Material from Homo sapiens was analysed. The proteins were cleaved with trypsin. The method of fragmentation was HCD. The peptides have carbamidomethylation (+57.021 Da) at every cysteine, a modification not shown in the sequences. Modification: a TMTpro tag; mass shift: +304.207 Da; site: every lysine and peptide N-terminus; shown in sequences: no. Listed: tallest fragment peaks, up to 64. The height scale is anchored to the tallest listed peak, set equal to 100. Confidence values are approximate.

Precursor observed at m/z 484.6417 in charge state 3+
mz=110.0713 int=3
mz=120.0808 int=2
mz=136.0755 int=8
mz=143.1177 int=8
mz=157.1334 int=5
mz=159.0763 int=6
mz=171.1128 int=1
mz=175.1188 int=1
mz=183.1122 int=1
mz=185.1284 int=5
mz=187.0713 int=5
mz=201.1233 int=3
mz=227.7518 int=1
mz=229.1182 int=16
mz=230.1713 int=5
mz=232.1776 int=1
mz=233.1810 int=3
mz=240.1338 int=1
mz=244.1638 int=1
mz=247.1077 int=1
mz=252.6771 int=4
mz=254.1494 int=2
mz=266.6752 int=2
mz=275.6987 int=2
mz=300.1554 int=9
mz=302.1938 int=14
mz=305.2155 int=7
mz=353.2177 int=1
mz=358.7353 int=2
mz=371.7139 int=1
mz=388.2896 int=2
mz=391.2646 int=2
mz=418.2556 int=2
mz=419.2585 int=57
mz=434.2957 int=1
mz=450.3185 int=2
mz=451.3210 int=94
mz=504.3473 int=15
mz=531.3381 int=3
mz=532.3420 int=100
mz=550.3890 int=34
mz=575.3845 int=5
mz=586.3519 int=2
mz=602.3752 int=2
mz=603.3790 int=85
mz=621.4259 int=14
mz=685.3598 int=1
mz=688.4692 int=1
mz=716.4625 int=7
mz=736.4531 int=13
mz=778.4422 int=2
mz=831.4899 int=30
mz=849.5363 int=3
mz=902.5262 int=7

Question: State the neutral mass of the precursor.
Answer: Multiplying (m/z − 1.00728) by 3 gives a neutral mass of 1450.903 Da.

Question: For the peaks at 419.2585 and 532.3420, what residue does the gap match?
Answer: Spacing 113.0835 -> leucine or isoleucine (L/I), residue mass 113.0841.

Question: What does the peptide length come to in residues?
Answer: Its length is 8 residues.

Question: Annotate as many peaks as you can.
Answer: {"143.12": "internal AV-CO", "157.13": "internal IA-CO", "159.08": "internal DA-CO", "171.11": "internal AV", "185.13": "internal IA", "187.07": "internal DA", "201.12": "internal LD-CO", "229.12": "internal LD", "275.70": "y2^2+", "300.16": "internal ALD", "305.22": "whole tag", "391.26": "a1", "419.26": "b1", "434.30": "y1-NH3", "451.32": "y1", "504.35": "a2", "532.34": "b2", "550.39": "y2", "575.38": "a3", "586.35": "b3-NH3", "603.38": "b3", "621.43": "y3", "688.47": "a4", "716.46": "b4", "736.45": "y4", "831.49": "b5", "849.54": "y5", "902.53": "b6"}

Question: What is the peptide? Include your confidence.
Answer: NIALDAVK [99%]